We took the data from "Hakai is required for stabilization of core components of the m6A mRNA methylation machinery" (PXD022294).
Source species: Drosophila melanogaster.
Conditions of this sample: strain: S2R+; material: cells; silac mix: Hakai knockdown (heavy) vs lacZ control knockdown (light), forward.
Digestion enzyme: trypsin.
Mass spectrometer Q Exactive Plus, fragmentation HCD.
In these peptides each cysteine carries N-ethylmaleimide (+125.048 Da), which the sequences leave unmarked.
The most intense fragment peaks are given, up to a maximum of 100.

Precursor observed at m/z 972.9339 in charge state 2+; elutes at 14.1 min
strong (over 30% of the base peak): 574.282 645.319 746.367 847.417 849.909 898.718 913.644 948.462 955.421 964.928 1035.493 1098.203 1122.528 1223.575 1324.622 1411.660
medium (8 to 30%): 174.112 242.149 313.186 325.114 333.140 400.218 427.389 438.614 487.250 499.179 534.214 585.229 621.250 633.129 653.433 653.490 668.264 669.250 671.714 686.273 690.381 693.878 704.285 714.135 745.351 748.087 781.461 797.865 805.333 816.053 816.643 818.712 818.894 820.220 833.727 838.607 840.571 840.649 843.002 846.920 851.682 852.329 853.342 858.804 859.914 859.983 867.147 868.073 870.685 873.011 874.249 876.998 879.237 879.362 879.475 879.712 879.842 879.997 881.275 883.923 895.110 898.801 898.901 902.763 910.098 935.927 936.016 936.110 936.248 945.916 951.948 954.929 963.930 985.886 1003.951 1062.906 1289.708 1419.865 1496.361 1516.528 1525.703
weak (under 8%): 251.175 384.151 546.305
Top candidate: TGSSSNSTTSSTTTASSSAGR[Label:13C(6)15N(4)]
ID confidence: confident, 99%
Could also be: none found
PTMs: a heavy SILAC label on R21
Share of listed intensity explained: 39%
Bond coverage: 16 of 20
Peak annotations:
- 242.15: y2
- 313.19: y3
- 333.14: b4
- 400.22: y4
- 487.25: y5
- 534.21: b6
- 574.28: y6
- 621.25: b7
- 645.32: y7
- 704.29: b8-H2O
- 746.37: y8
- 797.87: y17-H2O^2
- 805.33: b9-H2O
- 847.42: y9
- 948.46: y10
- 963.93: prec-H2O^2
- 1035.49: y11
- 1122.53: y12
- 1223.58: y13
- 1324.62: y14
- 1411.66: y15
- 1525.70: y16